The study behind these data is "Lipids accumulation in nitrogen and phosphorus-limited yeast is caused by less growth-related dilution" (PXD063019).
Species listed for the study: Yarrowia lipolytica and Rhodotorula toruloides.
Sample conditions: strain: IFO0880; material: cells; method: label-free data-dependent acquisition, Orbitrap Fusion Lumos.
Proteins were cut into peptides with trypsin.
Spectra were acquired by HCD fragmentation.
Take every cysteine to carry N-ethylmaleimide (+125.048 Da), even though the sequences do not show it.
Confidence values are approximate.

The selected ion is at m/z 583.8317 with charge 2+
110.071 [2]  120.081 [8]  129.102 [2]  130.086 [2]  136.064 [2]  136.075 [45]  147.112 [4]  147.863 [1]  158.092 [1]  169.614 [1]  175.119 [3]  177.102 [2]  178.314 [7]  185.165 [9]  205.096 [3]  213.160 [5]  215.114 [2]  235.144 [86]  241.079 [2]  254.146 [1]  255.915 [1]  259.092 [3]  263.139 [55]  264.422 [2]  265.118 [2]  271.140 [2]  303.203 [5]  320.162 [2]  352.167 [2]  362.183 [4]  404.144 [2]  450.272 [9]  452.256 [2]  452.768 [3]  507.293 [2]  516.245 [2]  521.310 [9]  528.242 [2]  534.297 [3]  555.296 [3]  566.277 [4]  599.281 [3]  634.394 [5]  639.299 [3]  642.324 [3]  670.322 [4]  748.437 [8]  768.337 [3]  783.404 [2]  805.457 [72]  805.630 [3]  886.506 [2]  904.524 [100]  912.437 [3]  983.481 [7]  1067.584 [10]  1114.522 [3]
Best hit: VYVGNLAFGVK
Estimated confidence: 99%
Alternative assignments: none
Mods: none
Formula: C56H87N13O14
Precursor error: -0.6 ppm
Explained intensity: 81%
Bonds covered: 9 of 10
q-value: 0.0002
Measured neutral mass: 1165.649 Da
Order not fixed by the main ion series: G9-V10
Interpreted peaks: y1 at 147.112, y3 at 303.203, y4 at 450.272, y5 at 521.310, y6 at 634.394, y7 at 748.437, y8 at 805.457, y9 at 904.524, y9++ at 452.768, y10 at 1067.584, y10++ at 534.297, b2 at 263.139, y1-H2O at 129.102, y1-NH3 at 130.086, b5-NH3 at 516.245, a2 at 235.144, int(FG-CO) at 177.102, int(FG) at 205.096, int(VGN) at 271.140, int(YVG) at 320.162, immonium F at 120.081, immonium Y at 136.075
Apparently also in the isolation window: VLEEYMAELAAHDEK, charge 3, m/z 583.28; its peaks: b2 at 213.160, y4 at 528.242, y5 at 599.281, y7 at 783.404, y8 at 912.437, y9 at 983.481, y10 at 1114.522